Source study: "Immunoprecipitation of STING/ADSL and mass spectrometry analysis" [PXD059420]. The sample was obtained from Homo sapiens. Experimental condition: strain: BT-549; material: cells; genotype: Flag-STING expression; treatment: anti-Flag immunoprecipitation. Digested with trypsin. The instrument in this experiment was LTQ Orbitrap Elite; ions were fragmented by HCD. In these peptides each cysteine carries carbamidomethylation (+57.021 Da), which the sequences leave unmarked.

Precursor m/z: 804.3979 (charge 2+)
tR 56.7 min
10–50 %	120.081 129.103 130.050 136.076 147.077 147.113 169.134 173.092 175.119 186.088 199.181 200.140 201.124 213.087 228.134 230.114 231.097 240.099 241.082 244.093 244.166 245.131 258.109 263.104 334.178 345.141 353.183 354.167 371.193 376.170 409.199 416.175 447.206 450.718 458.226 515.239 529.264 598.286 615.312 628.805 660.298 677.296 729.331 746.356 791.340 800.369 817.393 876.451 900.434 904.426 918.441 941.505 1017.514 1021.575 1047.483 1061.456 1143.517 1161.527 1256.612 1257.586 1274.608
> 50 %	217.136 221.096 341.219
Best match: QELPFMATENIIMA
P(correct): 99%
Not ruled out: none close
Modified residues: none
Formula: C71H114N16O22S2
Monoisotopic mass: 1606.7735 Da
Precursor mass error: +4.8 ppm
Backbone bonds with an ion: 10 of 13
Species: Homo sapiens
Observed mass: 1606.781 Da
Peptide ends: one end was not made by the enzyme
Residues the ladder does not order: Q1-E2, P4-F5, M13-A14
Peak annotations:
* 221.096 = y2
* 334.178 = y3
* 258.109 = b2
* 371.193 = b3
* 615.312 = b5
* 746.356 = b6
* 817.393 = b7
* 918.441 = b8
* 1047.483 = b9
* 1161.527 = b10
* 1274.608 = b11
* 240.099 = b2-H2O
* 241.082 = b2-NH3
* 353.183 = b3-H2O
* 354.167 = b3-NH3
* 598.286 = b5-NH3
* 729.331 = b6-NH3
* 800.369 = b7-NH3
* 900.434 = b8-H2O
* 1143.517 = b10-H2O
* 1256.612 = b11-H2O
* 1257.586 = b11-NH3
* 230.114 = a2
* 173.092 = int AT
* 200.140 = int NI-CO
* 213.087 = int TE-H2O
* 228.134 = int NI
* 231.097 = int TE
* 244.093 = int EN
* 245.131 = int PF
* 341.219 = int NII
* 345.141 = int TEN
* 376.170 = int PFM
* 416.175 = int ATEN
* 447.206 = int PFMA
* 458.226 = int TENI
* 677.296 = int PFMATE
* 120.081 = F immonium